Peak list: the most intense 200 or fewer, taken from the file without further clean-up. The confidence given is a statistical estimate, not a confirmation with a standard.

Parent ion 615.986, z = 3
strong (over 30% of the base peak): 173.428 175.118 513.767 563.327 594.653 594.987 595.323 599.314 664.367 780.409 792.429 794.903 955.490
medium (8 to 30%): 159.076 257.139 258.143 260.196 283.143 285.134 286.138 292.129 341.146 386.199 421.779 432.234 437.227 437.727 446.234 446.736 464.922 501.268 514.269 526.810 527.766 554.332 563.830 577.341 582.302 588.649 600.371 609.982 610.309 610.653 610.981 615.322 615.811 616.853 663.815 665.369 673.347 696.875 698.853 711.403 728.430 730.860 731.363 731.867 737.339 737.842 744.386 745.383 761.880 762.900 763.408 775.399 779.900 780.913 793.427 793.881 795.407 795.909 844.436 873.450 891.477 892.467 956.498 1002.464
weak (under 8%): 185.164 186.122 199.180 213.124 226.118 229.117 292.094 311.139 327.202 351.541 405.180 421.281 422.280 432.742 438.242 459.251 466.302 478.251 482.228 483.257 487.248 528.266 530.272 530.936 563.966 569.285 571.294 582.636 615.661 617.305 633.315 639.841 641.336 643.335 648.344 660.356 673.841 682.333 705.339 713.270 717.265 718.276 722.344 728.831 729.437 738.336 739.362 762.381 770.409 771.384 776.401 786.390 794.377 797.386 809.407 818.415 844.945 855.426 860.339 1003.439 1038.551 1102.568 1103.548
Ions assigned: y2+ (260.196), y5+ (577.341), y6+ (664.367), y7+ (792.429), y8+ (955.490), y8++ (478.251), y9+ (1102.568), y11++ (673.347), y12++ (730.860), y13++ (794.903), y13+++ (530.272), y14++ (844.436), y15+++ (582.302), b2+ (159.076), b5+ (501.268), b7+ (744.386), b8++ (446.234), b9++ (527.766), b12++ (663.815), b13++ (737.339), b14++ (793.881), y6-CH4SO+ (600.371), y7-CH4SO+ (728.430), y7-NH3+ (775.399), y12-NH3++ (722.344), y13-NH3++ (786.390), b5-H2O+ (483.257), b8-H2O+ (873.450), b8-H2O++ (437.227), b13-NH3++ (728.831), parent-CH4SO+++ (594.653), parent-H2O+++ (609.982), internal SGM[Oxidation] (292.094), internal SGM[Oxidation]L (405.180), b8-H2O++ 13C (437.727), b8++ 13C (446.736), b9++ 13C (528.266), y15+++ 13C (582.636), parent-CH4SO+++ 13C (594.987), parent-CH4SO+++ 13C2 (595.323), y6+ 13C (665.369), y7-CH4SO+ 13C (729.437), y12++ 13C (731.363), y12++ 13C2 (731.867), b13++ 13C (737.842), b7+ 13C (745.383), y7-NH3+ 13C (776.401), y7+ 13C (793.427), b14++ 13C (794.377), y13++ 13C (795.407), y13++ 13C2 (795.909), y14++ 13C (844.945), y8+ 13C (956.498)
Candidates:
#1 TGVKDDKFYQSGM[Oxidation]LLK, probability 99%
Elemental formula: C82H132N20O26S
Explained intensity: 46%
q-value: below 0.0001
Neutral mass: 1844.936 Da

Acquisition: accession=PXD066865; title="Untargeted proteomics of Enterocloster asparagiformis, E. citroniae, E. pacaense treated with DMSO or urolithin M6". Sample details: material: cell lysate; treatment: vehicle (DMSO); time: 4 h. Enzyme used for proteolysis: trypsin. The data come from Orbitrap Fusion.